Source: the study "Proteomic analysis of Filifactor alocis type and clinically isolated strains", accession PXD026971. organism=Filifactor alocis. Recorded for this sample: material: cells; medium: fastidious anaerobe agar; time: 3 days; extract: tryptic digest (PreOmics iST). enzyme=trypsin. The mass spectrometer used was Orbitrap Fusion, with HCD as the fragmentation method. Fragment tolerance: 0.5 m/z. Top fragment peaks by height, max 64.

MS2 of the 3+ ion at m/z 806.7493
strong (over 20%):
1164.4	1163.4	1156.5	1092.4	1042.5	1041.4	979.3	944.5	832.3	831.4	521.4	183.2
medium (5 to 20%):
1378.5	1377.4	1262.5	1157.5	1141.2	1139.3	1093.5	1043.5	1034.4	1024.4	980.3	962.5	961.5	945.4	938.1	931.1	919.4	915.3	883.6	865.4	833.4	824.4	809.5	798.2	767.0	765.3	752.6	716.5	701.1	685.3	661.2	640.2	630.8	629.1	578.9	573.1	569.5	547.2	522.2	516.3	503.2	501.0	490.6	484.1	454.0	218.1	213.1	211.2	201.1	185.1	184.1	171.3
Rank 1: VGSGYGPM(+15.99)VDIAVDPIDGTNLIAK - 90%
Modifications: oxidation on M8
Formula: C106H172N26O36S
Monoisotopic mass: 2417.2148 Da
Precursor error: +4.6 ppm
Explained intensity: 62%
Cleavages seen: 10 of 23
From protein: Fructose-1,6-bisphosphatase (glpX, D6GTZ3)
Order taken from the database: V1-M8, V9-D10, D17-T19, N20-I22, A23-K24
Peak assignments: 201.1 y(2)-NH3; 218.1 y(2); 521.4 y(10) 2+; 573.1 b(12)-H2O 2+; 578.9 y(11) 2+; 765.3 b(8); 831.4 y(8); 832.3 y(8) isotope; 931.1 b(19) 2+; 944.5 y(9); 945.4 y(9) isotope; 979.3 b(10); 980.3 b(10) isotope; 1024.4 y(10)-NH3; 1041.4 y(10); 1042.5 y(10) isotope; 1092.4 b(11); 1093.5 b(11) isotope; 1156.5 y(11); 1157.5 y(11) isotope; 1163.4 b(12); 1164.4 b(12) isotope; 1262.5 b(13); 1377.4 b(14); 1378.5 b(14) isotope